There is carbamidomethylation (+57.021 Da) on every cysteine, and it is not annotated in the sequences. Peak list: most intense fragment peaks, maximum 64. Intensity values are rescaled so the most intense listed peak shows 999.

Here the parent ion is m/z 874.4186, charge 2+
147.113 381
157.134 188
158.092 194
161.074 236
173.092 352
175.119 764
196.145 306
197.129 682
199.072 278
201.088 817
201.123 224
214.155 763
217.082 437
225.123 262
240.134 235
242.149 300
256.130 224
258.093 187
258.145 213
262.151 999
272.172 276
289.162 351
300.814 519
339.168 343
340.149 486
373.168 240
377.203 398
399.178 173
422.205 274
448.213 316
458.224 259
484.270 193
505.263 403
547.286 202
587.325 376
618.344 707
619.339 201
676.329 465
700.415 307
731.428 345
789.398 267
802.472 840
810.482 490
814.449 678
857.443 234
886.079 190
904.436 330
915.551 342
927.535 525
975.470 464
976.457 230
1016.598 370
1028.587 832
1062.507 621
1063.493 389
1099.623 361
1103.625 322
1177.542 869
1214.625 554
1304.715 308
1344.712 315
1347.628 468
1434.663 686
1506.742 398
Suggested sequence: EAISGLDSADIEVADSR
Estimated probability: 0.99
Precursor error: -2.6 ppm
Share of listed intensity explained: 33%
Backbone bonds with an ion: 14 of 16
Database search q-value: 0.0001
Identified fragments: 262.151 = y2, 1177.542 = y11, 201.088 = b2, 175.119 = y1, 1434.663 = y14, 1062.507 = y10, 1347.628 = y13, 676.329 = y6, 975.470 = y9, 173.092 = a2, 904.436 = y8, 448.213 = y4, 789.398 = y7, 458.224 = b5, 240.134 = int. ISG-H2O, 258.145 = int. ISG, 547.286 = y5, 158.092 = y1-NH3

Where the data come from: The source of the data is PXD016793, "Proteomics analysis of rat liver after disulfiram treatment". Species of origin: Rattus norvegicus. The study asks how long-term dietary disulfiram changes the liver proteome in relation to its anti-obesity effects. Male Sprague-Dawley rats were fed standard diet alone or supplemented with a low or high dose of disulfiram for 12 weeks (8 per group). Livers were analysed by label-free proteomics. Experimental condition: strain: Sprague-Dawley; material: liver; treatment: disulfiram; dose: 100 mg/kg body weight; medium: standard diet; time: 12 weeks. Proteolytic enzyme: trypsin. How were the spectra acquired? On Q Exactive, using HCD.